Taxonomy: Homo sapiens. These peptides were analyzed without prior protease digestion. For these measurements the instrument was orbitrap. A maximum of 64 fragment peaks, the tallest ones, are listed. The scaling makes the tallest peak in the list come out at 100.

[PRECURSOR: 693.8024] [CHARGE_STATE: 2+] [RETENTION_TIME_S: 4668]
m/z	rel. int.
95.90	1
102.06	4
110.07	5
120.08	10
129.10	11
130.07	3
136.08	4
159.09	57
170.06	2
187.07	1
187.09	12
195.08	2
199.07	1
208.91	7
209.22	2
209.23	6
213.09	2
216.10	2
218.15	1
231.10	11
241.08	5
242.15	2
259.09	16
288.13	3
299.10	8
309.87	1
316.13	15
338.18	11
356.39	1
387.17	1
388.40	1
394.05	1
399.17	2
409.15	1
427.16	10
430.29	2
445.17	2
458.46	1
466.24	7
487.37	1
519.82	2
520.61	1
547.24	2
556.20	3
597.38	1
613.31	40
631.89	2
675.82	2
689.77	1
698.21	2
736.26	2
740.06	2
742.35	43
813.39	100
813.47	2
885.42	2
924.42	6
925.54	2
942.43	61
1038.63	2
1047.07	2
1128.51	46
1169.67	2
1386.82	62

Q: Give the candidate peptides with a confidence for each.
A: {"EEWEAEFQRY": 0.99}

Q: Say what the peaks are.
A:
a1: 102.06
imm F: 120.08
imm Y: 136.08
imm W: 159.09
a2: 231.10
b2-H2O: 241.08
b2: 259.09
internal EW-CO: 288.13
internal EW: 316.13
y2: 338.18
internal WEA: 387.17
b3-H2O: 427.16
b3: 445.17
y3: 466.24
b4-H2O: 556.20
y4: 613.31
y5: 742.35
y6: 813.39
y7-H2O: 924.42
y7: 942.43
y8: 1128.51

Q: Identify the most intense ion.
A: Ion y6 is the peak at m/z 813.39: the last 6 residues (AEFQRY), charge 1+.